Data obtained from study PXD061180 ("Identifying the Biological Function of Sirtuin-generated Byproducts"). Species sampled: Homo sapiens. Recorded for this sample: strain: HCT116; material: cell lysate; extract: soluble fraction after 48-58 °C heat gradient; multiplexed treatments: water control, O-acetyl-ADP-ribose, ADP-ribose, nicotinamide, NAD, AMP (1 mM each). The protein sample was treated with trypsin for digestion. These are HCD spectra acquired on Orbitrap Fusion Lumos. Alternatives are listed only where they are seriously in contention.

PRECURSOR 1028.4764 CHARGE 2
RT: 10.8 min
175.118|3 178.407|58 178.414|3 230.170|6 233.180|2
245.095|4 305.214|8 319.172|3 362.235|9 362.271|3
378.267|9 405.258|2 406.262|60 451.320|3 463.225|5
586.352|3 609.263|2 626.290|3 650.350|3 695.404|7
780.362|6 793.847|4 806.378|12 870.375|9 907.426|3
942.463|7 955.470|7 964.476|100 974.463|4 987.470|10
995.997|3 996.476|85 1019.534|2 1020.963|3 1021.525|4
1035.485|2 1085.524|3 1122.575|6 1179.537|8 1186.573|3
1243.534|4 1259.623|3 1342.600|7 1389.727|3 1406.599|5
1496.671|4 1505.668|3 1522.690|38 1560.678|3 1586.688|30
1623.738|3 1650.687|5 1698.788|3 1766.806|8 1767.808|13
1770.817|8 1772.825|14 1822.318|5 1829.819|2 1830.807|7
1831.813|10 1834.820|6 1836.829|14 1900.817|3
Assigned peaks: y1 (175.118); y3 (319.172); y5 (463.225); y6 (626.290); y8 (870.375); y12 (1243.534); y13 (1406.599); y15 (1650.687); b1 (406.262); b3 (650.350); b7 (1085.524); b8 (1186.573); y6-NH3 (609.263); y8-CH4SO (806.378); y9-CH4SO (907.426); y10-CH4SO (1035.485); y12-CH4SO (1179.537); y13-CH4SO (1342.600); y15-CH4SO (1586.688); b3-CH4SO (586.352); b7-CH4SO (1021.525); b8-CH4SO (1122.575); a1 (378.267); prec-CH4SO++ (996.476); whole tag (305.214)
Interpretation: [TMTpro]-TPM[Oxidation]YGSQTPM[Oxidation]YGSGSR
Reliability: firm
Formula: C80[13C]7H135N21[15N]2O30S2
Precursor mass error: +1.0 ppm
Explained intensity: 42%
Backbone bonds with an ion: 9 of 15
Protein's organism: Homo sapiens
Order taken from the database: P2-M3, G5-Q7, P9-M10, G12-S13, G14-S15